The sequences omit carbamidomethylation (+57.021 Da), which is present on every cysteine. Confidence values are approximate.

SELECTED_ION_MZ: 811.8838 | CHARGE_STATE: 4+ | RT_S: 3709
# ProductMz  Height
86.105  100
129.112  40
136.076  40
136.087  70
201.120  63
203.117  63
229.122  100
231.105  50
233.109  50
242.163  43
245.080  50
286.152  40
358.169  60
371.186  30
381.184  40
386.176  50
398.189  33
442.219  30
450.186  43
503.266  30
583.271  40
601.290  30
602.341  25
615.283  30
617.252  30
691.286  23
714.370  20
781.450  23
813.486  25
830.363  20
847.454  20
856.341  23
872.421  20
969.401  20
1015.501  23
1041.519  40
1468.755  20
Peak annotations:
136.076,imm(Y)
231.105,b2
583.271,b5-H2O
601.290,b5
615.283,y5
714.370,y6
1041.519,y9
1468.755,y13
Leading candidate: TEIQEAYENIDIEDLIANEPMVVSMSYK [possible]
Precursor neutral mass: 3243.506 Da

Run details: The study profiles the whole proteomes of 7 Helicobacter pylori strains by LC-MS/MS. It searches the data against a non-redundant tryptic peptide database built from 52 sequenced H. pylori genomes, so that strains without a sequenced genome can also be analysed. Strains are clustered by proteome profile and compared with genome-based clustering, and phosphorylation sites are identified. The sample: organism: Helicobacter pylori. Peptides were generated by digestion with trypsin.